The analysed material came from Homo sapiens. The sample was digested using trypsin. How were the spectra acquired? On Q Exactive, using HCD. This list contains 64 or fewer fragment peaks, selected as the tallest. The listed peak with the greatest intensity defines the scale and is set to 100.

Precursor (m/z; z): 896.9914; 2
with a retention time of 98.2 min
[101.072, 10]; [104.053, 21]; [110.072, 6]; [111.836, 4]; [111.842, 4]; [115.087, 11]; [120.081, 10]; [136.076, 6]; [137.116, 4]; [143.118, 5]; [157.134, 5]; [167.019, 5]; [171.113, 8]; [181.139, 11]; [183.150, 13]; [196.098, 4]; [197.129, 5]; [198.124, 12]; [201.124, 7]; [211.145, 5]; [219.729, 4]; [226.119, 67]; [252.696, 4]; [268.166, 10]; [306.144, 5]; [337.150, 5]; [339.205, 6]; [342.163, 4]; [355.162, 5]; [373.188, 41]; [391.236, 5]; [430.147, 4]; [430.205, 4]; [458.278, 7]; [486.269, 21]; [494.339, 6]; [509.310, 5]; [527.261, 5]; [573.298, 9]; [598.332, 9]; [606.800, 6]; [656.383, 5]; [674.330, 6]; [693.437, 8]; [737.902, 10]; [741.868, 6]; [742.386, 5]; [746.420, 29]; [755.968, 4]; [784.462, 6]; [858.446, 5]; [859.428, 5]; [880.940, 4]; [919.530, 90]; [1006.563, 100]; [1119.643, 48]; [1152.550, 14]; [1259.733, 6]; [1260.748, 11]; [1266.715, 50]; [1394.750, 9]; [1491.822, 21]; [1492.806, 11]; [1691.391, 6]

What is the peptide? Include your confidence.
#1 LGMPQFLSPEAQSLLR(+6.02) (very high, 99%)

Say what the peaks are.
* 181.139 = y1 +R(+6.02)
* 494.339 = y4 +SLL
* 693.437 = y6 +AQ
* 919.530 = y8 +PE
* 1006.563 = y9 +S
* 1119.643 = y10 +L
* 1266.715 = y11 +F
* 1394.750 = y12 +Q
* 1491.822 = y13 +P
* 746.420 = y13++
* 171.113 = b2 +LG
* 527.261 = b5 +MPQ
* 674.330 = b6 +F
* 737.902 = y13-NH3++
* 143.118 = a2
* 198.124 = PQ-CO internal
* 201.124 = LS internal
* 226.119 = PQ internal
* 373.188 = PQF internal
* 486.269 = PQFL internal
* 101.072 = immonium Q
* 104.053 = immonium M
* 120.081 = immonium F

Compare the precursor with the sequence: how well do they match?
+1.9 ppm, based on a calculated m/z of 896.9897.

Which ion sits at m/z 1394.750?
The m/z 1394.750 peak is y12, meaning the last 12 residues (QFLSPEAQSLLR), charge 1+.